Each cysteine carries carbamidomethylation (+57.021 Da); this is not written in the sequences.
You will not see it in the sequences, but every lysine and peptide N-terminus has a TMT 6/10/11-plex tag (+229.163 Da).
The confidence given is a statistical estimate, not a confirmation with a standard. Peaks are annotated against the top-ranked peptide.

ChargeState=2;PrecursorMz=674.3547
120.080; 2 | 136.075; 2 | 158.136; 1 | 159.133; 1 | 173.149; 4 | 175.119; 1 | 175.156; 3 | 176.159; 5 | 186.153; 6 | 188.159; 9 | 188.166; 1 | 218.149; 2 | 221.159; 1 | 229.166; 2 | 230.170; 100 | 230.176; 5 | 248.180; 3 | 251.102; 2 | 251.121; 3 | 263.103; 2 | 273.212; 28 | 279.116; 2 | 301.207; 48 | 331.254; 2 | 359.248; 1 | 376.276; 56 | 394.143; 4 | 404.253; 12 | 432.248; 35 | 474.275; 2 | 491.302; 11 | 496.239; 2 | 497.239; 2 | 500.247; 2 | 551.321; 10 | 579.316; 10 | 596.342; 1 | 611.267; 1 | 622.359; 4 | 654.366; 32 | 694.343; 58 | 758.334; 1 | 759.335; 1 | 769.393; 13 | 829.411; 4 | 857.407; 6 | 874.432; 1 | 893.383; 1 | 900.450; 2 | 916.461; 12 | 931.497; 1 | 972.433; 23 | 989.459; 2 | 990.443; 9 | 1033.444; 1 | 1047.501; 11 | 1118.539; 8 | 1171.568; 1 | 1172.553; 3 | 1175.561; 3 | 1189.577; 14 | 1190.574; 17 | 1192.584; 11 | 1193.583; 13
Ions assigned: y1 = 376.28, y2 = 491.30, y3 = 654.37, y4 = 769.39, y5 = 916.46, y6 = 1047.50, b1 = 301.21, b2 = 432.25, b3 = 579.32, b4 = 694.34, b5 = 857.41, b6 = 972.43, y1-17 = 359.25, y2-17 = 474.28, a1 = 273.21, a2 = 404.25, a3 = 551.32, a5 = 829.41, internal MF-28 = 251.12, internal FD = 263.10, internal MF = 279.12, internal MFD = 394.14, imm. F = 120.08, imm. Y = 136.08, tag ion = 230.17
Putative peptide: AMFDYDK (prob. 99%)
Mass error: +0.2 ppm
Matched intensity: 76%
Backbone bonds with an ion: 6 of 6
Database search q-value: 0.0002
Protein: Disks large homolog 2 (Dlg2, Q63622)
Measured neutral mass: 1346.695 Da

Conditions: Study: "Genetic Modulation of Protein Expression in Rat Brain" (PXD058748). Organism of origin: Rattus norvegicus. Proteins were proteolysed with trypsin. Note that the data were acquired on Orbitrap Fusion with HCD fragmentation.